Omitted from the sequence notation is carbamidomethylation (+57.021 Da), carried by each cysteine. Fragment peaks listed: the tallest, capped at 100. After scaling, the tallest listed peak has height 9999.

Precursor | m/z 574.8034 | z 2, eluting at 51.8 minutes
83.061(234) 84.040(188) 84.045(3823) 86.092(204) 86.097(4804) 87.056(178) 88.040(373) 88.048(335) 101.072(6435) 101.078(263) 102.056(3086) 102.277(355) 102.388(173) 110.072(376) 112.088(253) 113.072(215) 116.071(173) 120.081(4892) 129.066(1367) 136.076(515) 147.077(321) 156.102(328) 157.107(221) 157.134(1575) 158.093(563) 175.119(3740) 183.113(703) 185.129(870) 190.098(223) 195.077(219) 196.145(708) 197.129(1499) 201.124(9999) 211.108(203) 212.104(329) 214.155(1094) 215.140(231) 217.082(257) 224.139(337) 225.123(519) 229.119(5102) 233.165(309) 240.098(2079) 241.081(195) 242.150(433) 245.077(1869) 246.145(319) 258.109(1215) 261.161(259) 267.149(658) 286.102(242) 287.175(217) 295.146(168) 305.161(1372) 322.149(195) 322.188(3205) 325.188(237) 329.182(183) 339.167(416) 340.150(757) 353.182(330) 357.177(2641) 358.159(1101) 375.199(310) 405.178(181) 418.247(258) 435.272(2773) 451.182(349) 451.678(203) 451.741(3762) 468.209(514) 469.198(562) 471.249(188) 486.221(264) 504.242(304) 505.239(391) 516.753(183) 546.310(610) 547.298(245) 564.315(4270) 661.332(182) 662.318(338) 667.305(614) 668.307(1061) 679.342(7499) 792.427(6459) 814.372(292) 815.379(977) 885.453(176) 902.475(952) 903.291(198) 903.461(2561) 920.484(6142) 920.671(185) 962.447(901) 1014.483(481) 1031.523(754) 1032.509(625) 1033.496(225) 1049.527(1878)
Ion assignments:
a(2) 201.124
y(5) 679.342
y(6) 792.427
imm. Q 101.072
y(7) 920.484
b(2) 229.119
imm. F 120.081
imm. L/I 86.097
y(4) 564.315
imm. E-18 84.045
y(7)-18^2 451.741
y(1) 175.119
y(2) 322.188
imm. E 102.056
y(3) 435.272
b(3) 357.177
y(7)-17 903.461
internal-EQ-18 240.098
y(8) 1049.527
internal-DE 245.077
y(2)-17 305.161
internal-EQ 258.109
internal-LDE 358.159
internal-QL-28 214.155
y(7)-18 902.475
b(3)-17 340.150
y(8)-18 1031.523
y(8)-17 1032.509
y(4)-18 546.310
y(1)-17 158.093
internal-QL 242.150
b(3)-18 339.167
imm. D 88.040
y(5)-17 662.318
internal-IF-28 233.165
internal-EQLD 486.221
internal-IF 261.161
y(3)-17 418.247
internal-DE-28 217.082
imm. R-17 112.088
y(1)-18 157.107
b(2)-18 211.108
internal-LDEI 471.249
a(3) 329.182
y(8)-17^2 516.753
y(5)-18 661.332
Candidates, best first: {"VEQLDEIFR": "confident"}
Calculated mass: 1147.5873 Da; Mass error: +4.3 ppm; Explained intensity: 81%; Bond coverage: 8 of 8; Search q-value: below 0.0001; Neutral mass: 1147.592 Da
Likely co-fragmented peptide: ALFFYEAER/2 at m/z 573.29, with b(2) 185.129, y(3) 375.199, y(4) 504.242, y(5) 667.305, y(6) 814.372

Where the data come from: Digested with trypsin. Note that fragmentation was by HCD.